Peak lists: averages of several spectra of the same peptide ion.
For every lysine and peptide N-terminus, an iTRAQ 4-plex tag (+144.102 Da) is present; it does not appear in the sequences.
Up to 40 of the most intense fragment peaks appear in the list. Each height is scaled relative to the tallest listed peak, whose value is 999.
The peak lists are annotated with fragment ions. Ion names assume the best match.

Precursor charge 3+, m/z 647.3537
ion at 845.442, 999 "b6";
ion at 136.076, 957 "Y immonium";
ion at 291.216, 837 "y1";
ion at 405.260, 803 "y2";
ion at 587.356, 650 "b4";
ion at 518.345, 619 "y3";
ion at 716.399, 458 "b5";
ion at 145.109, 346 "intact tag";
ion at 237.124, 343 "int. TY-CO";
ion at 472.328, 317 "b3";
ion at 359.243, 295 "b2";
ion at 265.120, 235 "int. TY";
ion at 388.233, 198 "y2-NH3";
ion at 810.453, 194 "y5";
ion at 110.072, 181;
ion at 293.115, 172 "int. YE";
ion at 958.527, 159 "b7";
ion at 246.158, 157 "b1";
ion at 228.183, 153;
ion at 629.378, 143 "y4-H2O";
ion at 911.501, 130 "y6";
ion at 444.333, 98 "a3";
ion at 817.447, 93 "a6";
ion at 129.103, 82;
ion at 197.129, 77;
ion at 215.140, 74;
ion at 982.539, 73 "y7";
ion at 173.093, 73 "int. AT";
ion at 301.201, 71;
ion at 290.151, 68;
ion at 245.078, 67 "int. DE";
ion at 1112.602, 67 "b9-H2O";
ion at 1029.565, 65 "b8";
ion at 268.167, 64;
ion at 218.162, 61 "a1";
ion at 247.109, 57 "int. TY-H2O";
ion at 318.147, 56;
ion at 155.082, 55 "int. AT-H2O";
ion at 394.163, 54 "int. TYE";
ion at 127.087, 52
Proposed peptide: TLLDEEIATYELNK [high]
Calculated mass: 1939.0394 Da
Explained intensity: 91%
Organism: Plasmodium falciparum
Order not fixed by the main ion series: Y10-E11

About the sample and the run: The sample derives from Plasmodium falciparum. Frag. method: HCD.